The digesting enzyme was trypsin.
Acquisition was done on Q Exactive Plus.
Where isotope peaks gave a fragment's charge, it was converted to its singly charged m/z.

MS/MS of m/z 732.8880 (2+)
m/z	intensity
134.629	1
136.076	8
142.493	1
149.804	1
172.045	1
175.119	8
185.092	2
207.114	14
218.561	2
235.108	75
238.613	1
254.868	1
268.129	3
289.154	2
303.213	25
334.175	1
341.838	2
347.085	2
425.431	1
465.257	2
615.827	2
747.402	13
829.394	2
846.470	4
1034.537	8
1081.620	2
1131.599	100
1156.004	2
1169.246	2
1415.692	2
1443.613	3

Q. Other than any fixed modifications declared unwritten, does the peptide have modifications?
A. No, there is none to report.

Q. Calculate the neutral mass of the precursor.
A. 1463.761 Da, which is the difference m/z − 1.00728 multiplied by 2.

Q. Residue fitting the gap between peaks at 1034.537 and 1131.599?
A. Spacing 97.062 -> proline (P), residue mass 97.053.

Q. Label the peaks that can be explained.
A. y1 +R 175.119, y2 +K 303.213, y6 747.402, y7 +V 846.470, y9 +ST 1034.537, y10 +P 1131.599, b2 +YA 235.108, b3 +V 334.175, y8-H2O^2+ 465.257, a2 207.114, internal PS 185.092, immonium Y 136.076

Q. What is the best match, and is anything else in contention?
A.
  YAVPSTVSEIDKR [very high, 99%]

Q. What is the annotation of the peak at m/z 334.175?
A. The peak at m/z 334.175 comes from b3, that is, the first 3 residues (YAV), charge 1+.

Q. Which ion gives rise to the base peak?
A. m/z 1131.599 is y10: the last 10 residues (PSTVSEIDKR), charge 1+.

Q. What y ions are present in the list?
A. y1, y2, y6, y7, y9 and y10.